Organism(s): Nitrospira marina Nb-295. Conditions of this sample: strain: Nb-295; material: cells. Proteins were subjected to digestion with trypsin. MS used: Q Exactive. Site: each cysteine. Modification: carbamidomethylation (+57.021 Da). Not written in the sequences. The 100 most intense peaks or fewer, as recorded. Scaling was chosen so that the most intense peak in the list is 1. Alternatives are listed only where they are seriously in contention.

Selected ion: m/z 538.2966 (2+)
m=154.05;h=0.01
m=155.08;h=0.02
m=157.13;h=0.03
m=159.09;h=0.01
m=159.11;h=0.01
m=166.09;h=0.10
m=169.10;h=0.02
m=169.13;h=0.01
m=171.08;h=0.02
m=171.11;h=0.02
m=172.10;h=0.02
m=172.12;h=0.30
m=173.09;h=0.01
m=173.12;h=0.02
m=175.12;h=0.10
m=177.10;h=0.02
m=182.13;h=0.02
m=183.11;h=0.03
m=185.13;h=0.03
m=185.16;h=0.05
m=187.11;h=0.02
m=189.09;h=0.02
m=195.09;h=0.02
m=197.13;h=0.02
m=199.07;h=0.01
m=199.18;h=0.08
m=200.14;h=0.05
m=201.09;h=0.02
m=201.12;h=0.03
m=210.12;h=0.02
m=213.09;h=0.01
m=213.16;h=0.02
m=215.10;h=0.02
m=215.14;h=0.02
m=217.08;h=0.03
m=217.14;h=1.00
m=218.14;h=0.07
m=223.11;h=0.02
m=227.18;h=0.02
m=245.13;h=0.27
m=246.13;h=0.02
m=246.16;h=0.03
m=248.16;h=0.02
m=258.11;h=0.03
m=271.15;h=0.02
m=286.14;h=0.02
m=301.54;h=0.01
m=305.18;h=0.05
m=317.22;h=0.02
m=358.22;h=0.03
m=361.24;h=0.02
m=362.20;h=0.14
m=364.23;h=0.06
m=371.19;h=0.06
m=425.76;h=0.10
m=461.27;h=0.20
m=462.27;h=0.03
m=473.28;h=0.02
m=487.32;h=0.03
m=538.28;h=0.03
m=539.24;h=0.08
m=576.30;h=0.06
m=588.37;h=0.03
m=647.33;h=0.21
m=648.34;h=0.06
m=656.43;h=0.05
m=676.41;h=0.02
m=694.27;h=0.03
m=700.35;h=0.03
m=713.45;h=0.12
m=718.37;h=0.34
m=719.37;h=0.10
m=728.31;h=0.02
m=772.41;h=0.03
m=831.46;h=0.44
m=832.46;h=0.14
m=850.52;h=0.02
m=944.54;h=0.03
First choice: MILAGDIGGTK, 0.99
Molecular formula: C46H82N12O15S
Calculated monoisotopic mass: 1074.5743 Da
Explained intensity: 58%
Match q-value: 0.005
Precursor neutral mass: 1074.579 Da
Peak labels: {"217.14": "a2+", "831.46": "y9+", "718.37": "y8+", "245.13": "b2+", "647.33": "y7+", "362.20": "y4+", "832.46": "y9+ M+1", "719.37": "y8+ M+1", "199.18": "int IL-CO", "218.14": "a2+ M+1", "648.34": "y7+ M+1", "305.18": "y3+", "358.22": "b3+", "185.13": "int LA", "944.54": "y10+", "157.13": "int LA-CO", "248.16": "y2+", "246.13": "b2+ M+1", "171.11": "int IG", "227.18": "int IL", "286.14": "int GDI"}